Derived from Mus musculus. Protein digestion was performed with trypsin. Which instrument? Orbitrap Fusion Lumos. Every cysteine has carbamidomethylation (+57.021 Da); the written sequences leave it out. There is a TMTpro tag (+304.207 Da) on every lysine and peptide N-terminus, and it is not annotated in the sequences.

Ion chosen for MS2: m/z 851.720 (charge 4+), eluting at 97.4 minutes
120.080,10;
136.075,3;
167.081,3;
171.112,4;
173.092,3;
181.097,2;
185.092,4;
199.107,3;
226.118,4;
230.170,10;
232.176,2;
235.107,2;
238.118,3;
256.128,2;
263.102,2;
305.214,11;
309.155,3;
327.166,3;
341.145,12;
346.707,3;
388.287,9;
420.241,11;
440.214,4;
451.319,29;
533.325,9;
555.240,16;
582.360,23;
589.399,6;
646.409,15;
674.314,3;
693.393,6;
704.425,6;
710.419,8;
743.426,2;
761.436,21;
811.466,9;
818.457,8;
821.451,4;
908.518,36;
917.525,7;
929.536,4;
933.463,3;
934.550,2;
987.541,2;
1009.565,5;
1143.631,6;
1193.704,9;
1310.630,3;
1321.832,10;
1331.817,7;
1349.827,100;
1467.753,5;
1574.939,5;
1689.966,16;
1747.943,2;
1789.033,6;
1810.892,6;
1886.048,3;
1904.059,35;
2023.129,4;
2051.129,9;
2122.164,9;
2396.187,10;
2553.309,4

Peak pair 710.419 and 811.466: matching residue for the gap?
The separation is 101.047, consistent with threonine (T) at residue mass 101.048.

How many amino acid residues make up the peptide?
The peptide has 23 residues.

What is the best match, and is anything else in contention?
DLLN(deam)GVKPQDVDFATTATPTQMK
Estimated probability: 99%

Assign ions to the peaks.
451.319 y(1), 582.360 y(2), 710.419 y(3), 811.466 y(4), 908.518 y(5), 1009.565 y(6), 420.241 b(1), 533.325 b(2), 646.409 b(3), 761.436 b(4), 818.457 b(5), 917.525 b(6), 1349.827 b(7), 1574.939 b(9), 1689.966 b(10), 1789.033 b(11), 1904.059 b(12), 2051.129 b(13), 2122.164 b(14), 693.393 y(3)-NH3, 743.426 b(4)-H2O, 1331.817 b(7)-H2O, 1886.048 b(12)-H2O, 1321.832 a(7), 2023.129 a(13), 171.112 internal TP-CO, 173.092 internal AT, 181.097 internal TP-H2O, 199.107 internal TP, 226.118 internal PQ, 235.107 internal DF-CO, 263.102 internal DF, 309.155 internal PTQ-H2O, 327.166 internal PTQ, 341.145 internal PQD, 440.214 internal PQDV, 555.240 internal PQDVD, 589.399 internal GVK, 704.425 internal N(deam)GVK, 120.080 imm(F), 305.214 tag ion

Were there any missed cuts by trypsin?
No site was missed.

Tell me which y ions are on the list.
y1, y2, y3, y4, y5 and y6.